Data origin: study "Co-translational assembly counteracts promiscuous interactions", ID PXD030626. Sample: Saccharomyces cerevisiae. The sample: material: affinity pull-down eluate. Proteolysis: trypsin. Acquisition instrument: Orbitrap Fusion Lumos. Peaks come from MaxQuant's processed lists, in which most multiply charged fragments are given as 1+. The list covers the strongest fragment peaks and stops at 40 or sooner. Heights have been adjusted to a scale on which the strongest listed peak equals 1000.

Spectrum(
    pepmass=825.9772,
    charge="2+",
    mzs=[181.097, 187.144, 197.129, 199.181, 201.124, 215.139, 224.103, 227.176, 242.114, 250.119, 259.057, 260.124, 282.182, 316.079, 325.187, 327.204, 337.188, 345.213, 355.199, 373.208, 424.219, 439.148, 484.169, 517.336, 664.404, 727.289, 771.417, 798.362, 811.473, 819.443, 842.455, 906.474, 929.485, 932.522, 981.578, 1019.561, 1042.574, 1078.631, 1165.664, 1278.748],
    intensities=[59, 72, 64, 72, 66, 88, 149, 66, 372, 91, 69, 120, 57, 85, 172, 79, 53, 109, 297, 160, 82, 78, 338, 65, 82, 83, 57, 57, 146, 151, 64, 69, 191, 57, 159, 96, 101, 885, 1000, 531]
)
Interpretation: ASTIISPGIFFSAVIK
Confidence: 99%
Modified residues: none | Calculated mass: 1649.9392 Da | Intensity explained: 66% | Bond coverage: 8 of 15 | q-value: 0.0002
Assignments: 517.336 -> y5, 664.404 -> y6, 811.473 -> y7, 981.578 -> y9, 1078.631 -> y10, 1165.664 -> y11, 1278.748 -> y12, 260.124 -> b3, 373.208 -> b4, 242.114 -> b3-H2O, 355.199 -> b4-H2O, 345.213 -> a4, 187.144 -> int TI-CO, 197.129 -> int TI-H2O, 199.181 -> int II-CO, 201.124 -> int IS, 215.139 -> int TI, 227.176 -> int II